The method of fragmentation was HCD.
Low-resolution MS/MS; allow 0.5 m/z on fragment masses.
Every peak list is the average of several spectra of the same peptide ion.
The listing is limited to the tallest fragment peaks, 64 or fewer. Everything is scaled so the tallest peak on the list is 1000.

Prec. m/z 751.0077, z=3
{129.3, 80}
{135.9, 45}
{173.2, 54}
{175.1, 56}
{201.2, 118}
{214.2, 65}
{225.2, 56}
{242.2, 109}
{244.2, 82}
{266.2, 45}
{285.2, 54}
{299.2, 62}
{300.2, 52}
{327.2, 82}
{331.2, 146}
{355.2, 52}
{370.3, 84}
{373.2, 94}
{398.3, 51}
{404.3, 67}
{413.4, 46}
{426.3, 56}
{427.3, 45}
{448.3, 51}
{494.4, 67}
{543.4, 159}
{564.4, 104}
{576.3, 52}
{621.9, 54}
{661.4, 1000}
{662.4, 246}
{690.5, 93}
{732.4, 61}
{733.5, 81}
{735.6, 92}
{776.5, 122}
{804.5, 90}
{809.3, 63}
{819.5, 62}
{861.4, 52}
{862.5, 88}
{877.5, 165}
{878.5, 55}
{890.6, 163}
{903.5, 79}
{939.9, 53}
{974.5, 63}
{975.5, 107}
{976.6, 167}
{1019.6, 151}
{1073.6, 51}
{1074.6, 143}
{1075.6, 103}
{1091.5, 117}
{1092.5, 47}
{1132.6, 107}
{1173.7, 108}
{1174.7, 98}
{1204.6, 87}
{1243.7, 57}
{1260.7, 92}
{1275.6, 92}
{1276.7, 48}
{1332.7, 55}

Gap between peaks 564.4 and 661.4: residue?
For a gap of 97.0, the match is proline (P), with residue mass 97.1.

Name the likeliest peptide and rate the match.
GDAEVYFHQLDVTDPC[Carbamidomethyl]SAAR
Confidence: high, 99%
Also possible: none close

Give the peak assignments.
661.4 (y6), 662.4 (y6+i), 976.6 (y9), 877.5 (y8), 890.6 (y15(2+)), 1019.6 (a9), 331.2 (y6(2+)), 776.5 (y7), 1091.5 (y10), 564.4 (y5), 373.2 (b4), 735.6 (y13(2+)), 1275.6 (b11), 1204.6 (y11), 244.2 (b3), 404.3 (y4), 299.2 (y3-H2O), 175.1 (y1), 878.5 (y8+i), 1332.7 (y12), 173.2 (b2), 939.9 (y16(2+)), 355.2 (b4-H2O), 1073.6 (y10-H2O), 1276.7 (b11+i), 1092.5 (y10+i)

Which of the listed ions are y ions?
y1, y4, y5, y6, y7, y8, y9, y10, y11, y12, y13, y15 and y16.